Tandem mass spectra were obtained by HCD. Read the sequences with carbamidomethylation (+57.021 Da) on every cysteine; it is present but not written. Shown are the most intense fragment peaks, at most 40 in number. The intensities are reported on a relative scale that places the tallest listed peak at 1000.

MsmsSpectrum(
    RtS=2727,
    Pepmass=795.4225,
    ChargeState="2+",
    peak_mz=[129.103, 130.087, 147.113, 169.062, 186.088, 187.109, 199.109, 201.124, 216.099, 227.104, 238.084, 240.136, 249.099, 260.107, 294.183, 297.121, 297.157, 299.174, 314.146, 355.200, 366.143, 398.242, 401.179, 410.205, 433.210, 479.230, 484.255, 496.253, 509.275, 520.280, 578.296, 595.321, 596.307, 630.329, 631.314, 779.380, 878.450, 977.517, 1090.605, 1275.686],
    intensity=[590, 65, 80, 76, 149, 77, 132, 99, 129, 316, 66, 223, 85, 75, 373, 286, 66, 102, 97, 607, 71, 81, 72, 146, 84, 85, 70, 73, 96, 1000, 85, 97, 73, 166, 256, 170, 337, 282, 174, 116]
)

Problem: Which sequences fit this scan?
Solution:
1) VSQGQLVVMQPEKF: 99%

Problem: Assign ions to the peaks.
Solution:
  294.18 y2+
  520.28 y4+
  779.38 y6+
  878.45 y7+
  977.52 y8+
  1090.61 y9+
  1275.69 y11+
  187.11 b2+
  630.33 y5-H2O+
  631.31 y5-NH3+
  297.16 b3-H2O+
  595.32 b6-H2O+
  596.31 b6-NH3+
  186.09 QG internal
  199.11 PE-CO internal
  216.10 SQ internal
  227.10 PE internal
  260.11 MQ internal
  299.17 GQL internal
  314.15 QGQ internal
  355.20 PEK internal
  398.24 GQLV internal
  401.18 SQGQ internal

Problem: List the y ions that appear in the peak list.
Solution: y2, y4, y6, y7, y8, y9 and y11.

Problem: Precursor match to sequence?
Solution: The error is +1.3 ppm, given a calculated m/z of 795.4214.

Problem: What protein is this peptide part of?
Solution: Protein disulfide-isomerase A4 (PDIA4, P13667), residues 350 to 363.